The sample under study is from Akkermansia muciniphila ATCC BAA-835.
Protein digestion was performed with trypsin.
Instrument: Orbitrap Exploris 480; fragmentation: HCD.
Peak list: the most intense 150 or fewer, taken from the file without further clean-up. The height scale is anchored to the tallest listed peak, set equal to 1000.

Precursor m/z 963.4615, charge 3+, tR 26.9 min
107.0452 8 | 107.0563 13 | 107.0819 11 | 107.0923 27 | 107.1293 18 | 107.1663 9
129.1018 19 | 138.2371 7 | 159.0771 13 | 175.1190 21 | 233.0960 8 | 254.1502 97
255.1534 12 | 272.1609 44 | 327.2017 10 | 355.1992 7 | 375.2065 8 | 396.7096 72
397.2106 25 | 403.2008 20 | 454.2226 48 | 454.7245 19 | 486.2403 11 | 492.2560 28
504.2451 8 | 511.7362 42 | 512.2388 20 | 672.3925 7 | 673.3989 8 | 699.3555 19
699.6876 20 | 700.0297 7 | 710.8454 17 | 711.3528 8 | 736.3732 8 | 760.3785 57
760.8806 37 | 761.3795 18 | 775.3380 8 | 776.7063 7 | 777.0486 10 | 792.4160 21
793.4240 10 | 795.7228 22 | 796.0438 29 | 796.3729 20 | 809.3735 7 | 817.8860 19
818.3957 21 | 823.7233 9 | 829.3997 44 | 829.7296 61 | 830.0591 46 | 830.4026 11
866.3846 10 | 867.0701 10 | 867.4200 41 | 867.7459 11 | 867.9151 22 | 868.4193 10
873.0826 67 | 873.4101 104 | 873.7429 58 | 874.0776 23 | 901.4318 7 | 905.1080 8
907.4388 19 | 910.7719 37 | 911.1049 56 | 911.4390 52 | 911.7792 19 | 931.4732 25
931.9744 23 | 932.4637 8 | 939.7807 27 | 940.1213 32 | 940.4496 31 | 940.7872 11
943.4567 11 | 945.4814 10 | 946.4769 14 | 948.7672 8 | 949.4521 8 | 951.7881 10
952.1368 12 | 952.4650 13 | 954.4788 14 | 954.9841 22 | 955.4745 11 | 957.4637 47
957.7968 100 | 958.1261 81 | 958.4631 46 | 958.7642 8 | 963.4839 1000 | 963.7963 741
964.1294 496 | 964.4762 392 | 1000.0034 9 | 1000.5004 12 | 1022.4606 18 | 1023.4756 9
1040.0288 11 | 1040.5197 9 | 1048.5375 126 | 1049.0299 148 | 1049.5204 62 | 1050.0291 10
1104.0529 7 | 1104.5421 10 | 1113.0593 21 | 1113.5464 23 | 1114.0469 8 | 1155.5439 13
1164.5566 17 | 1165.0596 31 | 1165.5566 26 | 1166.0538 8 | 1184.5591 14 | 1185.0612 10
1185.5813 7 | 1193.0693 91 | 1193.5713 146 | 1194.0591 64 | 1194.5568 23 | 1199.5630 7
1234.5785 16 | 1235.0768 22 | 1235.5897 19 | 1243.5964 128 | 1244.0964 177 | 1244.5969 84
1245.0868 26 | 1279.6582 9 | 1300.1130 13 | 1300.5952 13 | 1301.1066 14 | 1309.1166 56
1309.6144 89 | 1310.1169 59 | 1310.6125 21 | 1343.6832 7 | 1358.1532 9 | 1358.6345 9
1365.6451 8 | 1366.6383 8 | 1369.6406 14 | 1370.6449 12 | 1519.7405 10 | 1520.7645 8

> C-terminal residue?
R = arginine.

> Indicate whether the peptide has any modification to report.
None.

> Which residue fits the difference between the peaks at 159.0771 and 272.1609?
Subtraction gives 113.0838, which matches the residue mass of leucine or isoleucine (L/I) (113.0841).

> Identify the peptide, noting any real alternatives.
* ASIMTGCEPHKVDVGLLDDDSGRPGYR (0.99)

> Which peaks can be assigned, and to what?
y(1) (175.1190), y(4) (492.2560), y(7) (792.4160), y(7)++ (396.7096), y(8) (907.4388), y(8)++ (454.2226), y(9) (1022.4606), y(9)++ (511.7362), y(13)++ (710.8454), y(14) (1519.7405), y(14)++ (760.3785), y(15)++ (817.8860), y(16)++ (867.4200), y(17)++ (931.4732), y(18)++ (1000.0034), y(19)++ (1048.5375), y(20)++ (1113.0593), y(21)++ (1164.5566), y(22)++ (1193.0693), y(23)++ (1243.5964), y(24)++ (1309.1166), y(25)++ (1365.6451), y(25)+++ (910.7719), y(26)+++ (939.7807), b(2) (159.0771), b(3) (272.1609), b(4) (403.2008), b(5) (504.2451), b(11) (1155.5439), b(13) (1369.6406), y(15)-NH3++ (809.3735), y(19)-NH3++ (1040.0288), y(20)-H2O++ (1104.0529), y(22)-NH3++ (1184.5591), y(23)-H2O++ (1234.5785), y(24)-H2O++ (1300.1130), y(24)-NH3++ (1300.5952), b(3)-H2O (254.1502), b(5)-H2O (486.2403), a(4) (375.2065), prec-H2O+++ (957.4637), prec-NH3+++ (957.7968), int MT (233.0960), b(3)-H2O 13C (255.1534), y(7)++ 13C (397.2106), y(8)++ 13C (454.7245), y(9)++ 13C (512.2388), y(13)++ 13C (711.3528), y(14)++ 13C (760.8806), y(14)++ 13C2 (761.3795), y(7) 13C (793.4240), y(16)++ 13C (867.9151), y(16)++ 13C2 (868.4193), y(25)+++ 13C (911.1049), y(25)+++ 13C2 (911.4390), y(25)+++ 13C3 (911.7792), y(17)++ 13C (931.9744), y(26)+++ 13C (940.1213), y(26)+++ 13C2 (940.4496), y(26)+++ 13C3 (940.7872), prec-NH3+++ 13C (958.1261), prec-NH3+++ 13C2 (958.4631), y(18)++ 13C (1000.5004), y(19)++ 13C (1049.0299), y(21)++ 13C (1165.0596), y(21)++ 13C2 (1165.5566), y(21)++ 13C3 (1166.0538), y(22)-NH3++ 13C (1185.0612), y(22)++ 13C (1193.5713), y(23)-H2O++ 13C (1235.0768), y(23)++ 13C (1244.0964), y(23)++ 13C2 (1244.5969), y(24)-NH3++ 13C (1301.1066), y(24)++ 13C (1309.6144), y(24)++ 13C2 (1310.1169), y(24)++ 13C3 (1310.6125), b(13) 13C (1370.6449)